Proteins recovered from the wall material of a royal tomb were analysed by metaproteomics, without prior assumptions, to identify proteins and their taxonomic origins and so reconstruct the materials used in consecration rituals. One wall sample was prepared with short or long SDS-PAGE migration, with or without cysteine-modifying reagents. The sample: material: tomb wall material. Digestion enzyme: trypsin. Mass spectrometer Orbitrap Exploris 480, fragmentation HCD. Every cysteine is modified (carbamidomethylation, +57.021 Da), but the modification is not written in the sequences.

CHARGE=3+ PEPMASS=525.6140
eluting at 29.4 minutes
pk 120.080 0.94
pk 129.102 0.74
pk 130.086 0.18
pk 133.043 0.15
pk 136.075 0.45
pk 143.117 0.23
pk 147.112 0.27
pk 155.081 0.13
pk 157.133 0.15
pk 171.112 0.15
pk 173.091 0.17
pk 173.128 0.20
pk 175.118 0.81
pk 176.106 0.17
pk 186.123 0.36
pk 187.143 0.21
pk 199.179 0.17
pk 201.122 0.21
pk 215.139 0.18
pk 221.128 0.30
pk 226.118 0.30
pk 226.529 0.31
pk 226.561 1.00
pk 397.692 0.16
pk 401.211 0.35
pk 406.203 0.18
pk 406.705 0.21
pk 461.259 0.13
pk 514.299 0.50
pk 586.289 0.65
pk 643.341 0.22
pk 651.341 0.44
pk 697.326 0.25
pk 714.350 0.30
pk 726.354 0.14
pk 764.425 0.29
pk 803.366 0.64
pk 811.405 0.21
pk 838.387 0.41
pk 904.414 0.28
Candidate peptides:
1) ITHLGELPQGQPER: 99%
Chemical formula: C68H111N21O22
Theoretical neutral mass: 1573.8213 Da
Mass error: -0.7 ppm
Matched intensity: 31%
Bond coverage: 7 of 13
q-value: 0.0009
Precursor neutral mass: 1573.820 Da
Order not fixed by the main ion series: I1-T2, H3-E6, G10-Q11, P12-E13
Assignments: 175.12 = y1, 586.29 = y5, 651.34 = b6, 401.21 = y3, 714.35 = y6, 764.43 = b7, 697.33 = y6-NH3, 187.14 = a2, 811.41 = y7, 215.14 = b2, 406.20 = y7²⁺, 397.69 = y7-NH3²⁺